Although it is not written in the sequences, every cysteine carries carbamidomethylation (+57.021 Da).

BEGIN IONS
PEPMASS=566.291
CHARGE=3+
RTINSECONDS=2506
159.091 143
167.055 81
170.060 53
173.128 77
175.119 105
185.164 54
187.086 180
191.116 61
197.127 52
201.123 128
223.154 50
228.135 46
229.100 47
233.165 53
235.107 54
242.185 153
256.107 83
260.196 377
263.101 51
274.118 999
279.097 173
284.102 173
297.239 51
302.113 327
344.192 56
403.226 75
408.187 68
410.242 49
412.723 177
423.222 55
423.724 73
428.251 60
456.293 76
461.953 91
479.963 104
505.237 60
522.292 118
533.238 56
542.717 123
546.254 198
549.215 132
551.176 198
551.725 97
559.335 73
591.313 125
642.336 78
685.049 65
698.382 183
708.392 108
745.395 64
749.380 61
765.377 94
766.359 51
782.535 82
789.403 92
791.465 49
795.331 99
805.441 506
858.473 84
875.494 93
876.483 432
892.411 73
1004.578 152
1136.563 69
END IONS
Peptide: DWYDIKAPSVFDIK
Posterior probability: 0.99
Monoisotopic mass: 1695.8508 Da | Explained intensity: 55% | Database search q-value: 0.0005 | Precursor neutral mass: 1695.851 Da | Stretches of unproven order: D1-W2, Y3-D4, S9-V10, F11-D12, I13-K14
Assigned peaks:
159.091 → imm W
235.107 → int FD-CO
242.185 → y2-H2O
260.196 → y2
263.101 → int FD
274.118 → a2
279.097 → int YD
284.102 → b2-H2O
302.113 → b2
403.226 → y7 2+
428.251 → int DIKA
522.292 → y4
546.254 → int PSVFD
559.335 → y10 2+
698.382 → y12 2+
708.392 → y6
805.441 → y7
858.473 → y8-H2O
876.483 → y8
1004.578 → y9

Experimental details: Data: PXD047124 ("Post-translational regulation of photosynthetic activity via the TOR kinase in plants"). Sample organism: Nicotiana benthamiana. Sample conditions: material: leaf. Proteins were digested with trypsin. The mass spectrometer used was Q Exactive, with HCD as the fragmentation method.